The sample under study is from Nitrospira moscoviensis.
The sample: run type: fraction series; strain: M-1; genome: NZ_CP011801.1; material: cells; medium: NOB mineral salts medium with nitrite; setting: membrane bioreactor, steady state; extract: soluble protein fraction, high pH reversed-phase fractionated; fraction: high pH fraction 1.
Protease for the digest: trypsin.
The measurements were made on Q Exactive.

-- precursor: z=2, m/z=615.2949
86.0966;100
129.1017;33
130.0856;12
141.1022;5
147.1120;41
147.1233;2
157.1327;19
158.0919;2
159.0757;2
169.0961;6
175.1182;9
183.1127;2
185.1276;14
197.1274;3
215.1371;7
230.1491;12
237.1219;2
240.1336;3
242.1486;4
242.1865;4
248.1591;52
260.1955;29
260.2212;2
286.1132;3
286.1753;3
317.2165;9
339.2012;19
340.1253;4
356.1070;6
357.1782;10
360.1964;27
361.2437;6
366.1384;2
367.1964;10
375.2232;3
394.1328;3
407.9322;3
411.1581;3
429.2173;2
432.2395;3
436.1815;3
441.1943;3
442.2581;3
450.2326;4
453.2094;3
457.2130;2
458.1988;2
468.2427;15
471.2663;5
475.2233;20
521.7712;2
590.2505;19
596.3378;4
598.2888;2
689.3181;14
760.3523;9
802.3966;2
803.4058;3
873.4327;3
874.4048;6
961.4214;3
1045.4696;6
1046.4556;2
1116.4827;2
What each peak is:
  86.10 imm. L/I
  157.13 a2
  158.09 y1-NH3
  175.12 y1
  185.13 b2
  242.15 b3
  286.11 internal GNN
  360.20 y3
  453.21 b5-NH3
  457.21 y4-H2O
  458.20 y4-NH3
  475.22 y4
  590.25 y5
  689.32 y6
  760.35 y7
  874.40 y8
  1045.47 y10
Peptide: IAGNNAVDN(+0.98)GQR
Probability correct: 0.99
Formula: C48H80N18O20
Precursor mass error: -3.6 ppm
Protein match: Proteinase inhibitor I42 chagasin domain-containing protein (NITMOv2_4487, A0A0K2GIU6)
Organism: Nitrospira moscoviensis
Neutral mass: 1228.575 Da
Residues whose order the peaks leave open: I1-A2, G10-Q11